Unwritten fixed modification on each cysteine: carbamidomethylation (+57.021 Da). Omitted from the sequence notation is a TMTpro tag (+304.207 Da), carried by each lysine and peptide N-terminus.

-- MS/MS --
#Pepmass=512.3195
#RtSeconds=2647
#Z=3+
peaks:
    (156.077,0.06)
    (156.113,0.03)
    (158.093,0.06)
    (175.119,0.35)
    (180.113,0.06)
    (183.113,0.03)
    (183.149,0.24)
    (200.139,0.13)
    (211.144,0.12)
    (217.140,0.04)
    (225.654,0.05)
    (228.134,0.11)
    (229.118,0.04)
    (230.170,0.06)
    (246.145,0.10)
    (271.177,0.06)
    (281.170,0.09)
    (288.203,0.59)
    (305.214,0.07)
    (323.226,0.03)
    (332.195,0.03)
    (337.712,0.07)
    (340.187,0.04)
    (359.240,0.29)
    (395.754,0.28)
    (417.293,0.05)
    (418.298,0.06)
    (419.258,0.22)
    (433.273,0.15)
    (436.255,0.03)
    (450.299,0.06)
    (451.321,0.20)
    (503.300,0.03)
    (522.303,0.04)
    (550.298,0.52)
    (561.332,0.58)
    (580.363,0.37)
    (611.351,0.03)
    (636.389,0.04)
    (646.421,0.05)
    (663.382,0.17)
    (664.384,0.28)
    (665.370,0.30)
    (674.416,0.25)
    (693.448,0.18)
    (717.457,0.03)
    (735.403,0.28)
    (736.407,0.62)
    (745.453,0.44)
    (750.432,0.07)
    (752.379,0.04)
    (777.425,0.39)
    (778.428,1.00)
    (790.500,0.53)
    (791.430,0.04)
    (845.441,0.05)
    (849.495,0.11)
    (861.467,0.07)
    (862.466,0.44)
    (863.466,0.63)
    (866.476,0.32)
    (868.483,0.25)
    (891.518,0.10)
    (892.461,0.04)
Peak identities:
* 305.21 = intact tag
* 340.19 = int(PLE)
* 395.75 = y4 2+
* 433.27 = b1
* 451.32 = y1
* 561.33 = b2
* 580.36 = y2
* 646.42 = a3
* 674.42 = b3
* 693.45 = y3
* 717.46 = a4
* 745.45 = b4
* 790.50 = y4
Best hit: QQLAPLEK, 99%
Modifications: only the fixed ones
Precursor error: -0.6 ppm
Bonds covered: 7 of 7
Protein match: Calcium uniporter protein, mitochondrial (Mcu, Q3UMR5)
Residues: 211-218
Protein's organism: Mus musculus
Precursor neutral mass: 1533.937 Da
Stretches of unproven order: none

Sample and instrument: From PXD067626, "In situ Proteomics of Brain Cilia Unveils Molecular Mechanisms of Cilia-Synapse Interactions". This one is from Mus musculus. Sample conditions: extract: streptavidin-enriched biotinylated proteins; fraction: fraction 6. The proteins were cleaved with trypsin. Acquired with HCD fragmentation.